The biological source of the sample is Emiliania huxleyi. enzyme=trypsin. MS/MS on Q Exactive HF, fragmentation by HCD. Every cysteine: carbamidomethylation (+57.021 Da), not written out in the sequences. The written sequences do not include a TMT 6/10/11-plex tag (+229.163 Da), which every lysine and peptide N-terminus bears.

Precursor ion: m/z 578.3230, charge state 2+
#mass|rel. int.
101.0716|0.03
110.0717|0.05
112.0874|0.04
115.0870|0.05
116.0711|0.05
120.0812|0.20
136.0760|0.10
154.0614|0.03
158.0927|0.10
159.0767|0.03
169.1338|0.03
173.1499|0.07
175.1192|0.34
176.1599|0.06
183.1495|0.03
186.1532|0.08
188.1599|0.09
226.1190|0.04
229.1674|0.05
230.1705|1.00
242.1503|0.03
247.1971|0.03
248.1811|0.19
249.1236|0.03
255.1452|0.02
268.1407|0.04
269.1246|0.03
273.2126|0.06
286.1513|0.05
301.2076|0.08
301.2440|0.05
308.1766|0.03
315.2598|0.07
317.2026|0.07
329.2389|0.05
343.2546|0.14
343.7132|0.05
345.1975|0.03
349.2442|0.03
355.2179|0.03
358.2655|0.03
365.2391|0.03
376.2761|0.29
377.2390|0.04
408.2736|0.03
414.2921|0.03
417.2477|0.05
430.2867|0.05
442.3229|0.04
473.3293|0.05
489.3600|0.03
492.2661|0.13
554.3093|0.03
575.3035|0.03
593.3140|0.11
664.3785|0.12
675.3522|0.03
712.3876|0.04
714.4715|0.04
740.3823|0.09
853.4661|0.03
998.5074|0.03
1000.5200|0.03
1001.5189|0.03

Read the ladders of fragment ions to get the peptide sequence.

The uncharged mass of the precursor at m/z 578.3230 (2+) is 1154.631 Da.

b ions: N-terminus first, starting mass one proton (1.007):
b1 377.2390: +376.2317 = F with the terminal +229.16
b2 492.2661: +115.0271 = D
b3 593.3140: +101.0479 = T
b4 740.3823: +147.0683 = F
b5 853.4661: +113.0838 = L/I
From: last b ion; to: whole peptide (MH+ - H2O); difference: 284.16 = a gap (could be Q + R, in either order)

What the steps support is FDTFL[284.16 Da]; they leave the rest open. L stands for leucine or isoleucine, which have the same mass.

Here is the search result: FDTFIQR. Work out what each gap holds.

284.16: QR, 284.160 by calculation
Calculated mass 1154.629 Da; observed 1154.631 Da.

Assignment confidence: 0.99
Peak annotations:
101.0716 immonium Q
112.0874 immonium R-NH3
120.0812 immonium F
158.0927 y1-NH3+
175.1192 y1+
230.1705 intact tag
286.1513 y2-NH3+
349.2442 a1+
377.2390 b1+
492.2661 b2+
575.3035 b3-H2O+
593.3140 b3+
664.3785 y5+
712.3876 a4+
740.3823 b4+
853.4661 b5+